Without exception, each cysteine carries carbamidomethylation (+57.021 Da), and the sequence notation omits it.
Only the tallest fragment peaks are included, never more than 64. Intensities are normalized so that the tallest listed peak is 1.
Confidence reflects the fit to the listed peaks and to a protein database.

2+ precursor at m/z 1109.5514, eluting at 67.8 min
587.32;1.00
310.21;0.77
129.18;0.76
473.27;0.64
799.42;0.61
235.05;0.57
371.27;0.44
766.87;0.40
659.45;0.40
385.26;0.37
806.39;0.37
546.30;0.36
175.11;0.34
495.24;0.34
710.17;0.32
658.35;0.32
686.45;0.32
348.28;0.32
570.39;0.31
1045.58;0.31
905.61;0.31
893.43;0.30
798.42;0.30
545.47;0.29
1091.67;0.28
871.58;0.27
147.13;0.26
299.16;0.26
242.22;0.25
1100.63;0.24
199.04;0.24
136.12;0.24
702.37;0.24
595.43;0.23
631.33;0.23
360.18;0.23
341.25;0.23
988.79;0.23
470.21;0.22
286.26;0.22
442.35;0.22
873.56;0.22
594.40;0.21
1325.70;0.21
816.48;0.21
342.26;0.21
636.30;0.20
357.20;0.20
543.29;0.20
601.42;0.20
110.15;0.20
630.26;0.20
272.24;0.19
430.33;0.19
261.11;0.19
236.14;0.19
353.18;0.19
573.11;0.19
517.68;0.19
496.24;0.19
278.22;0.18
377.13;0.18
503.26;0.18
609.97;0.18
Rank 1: LKEVMEYHNFQLVNYYK (prob. 99%)
Molecular formula: C104H152N24O28S | Theoretical neutral mass: 2217.0929 Da | Mass error: -2.1 ppm | Share of listed intensity explained: 43% | Bonds covered: 11 of 16 | Measured neutral mass: 2217.088 Da
Fragment assignments:
  110.15 imm H
  129.18 y1-18
  136.12 imm Y
  147.13 y1
  242.22 b2
  310.21 y2
  353.18 b3-18
  371.27 b3
  442.35 a4
  470.21 b4
  473.27 y3
  587.32 y4
  601.42 b5
  686.45 y5
  702.37 a6
  766.87 b12^2+
  799.42 y6
  816.48 b13^2+
  873.56 b14^2+
  893.43 b7
  1100.63 p-18^2+
  1325.70 y10

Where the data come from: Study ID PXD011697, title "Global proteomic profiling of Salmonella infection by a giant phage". Recorded for this sample: organism: Salmonella enterica serovar Typhimurium; material: cells; medium: M9CA medium with glucose. Enzyme: trypsin. Measurements were performed with Orbitrap Fusion Lumos as the instrument. The fragment scans are low resolution (about ±0.5 m/z).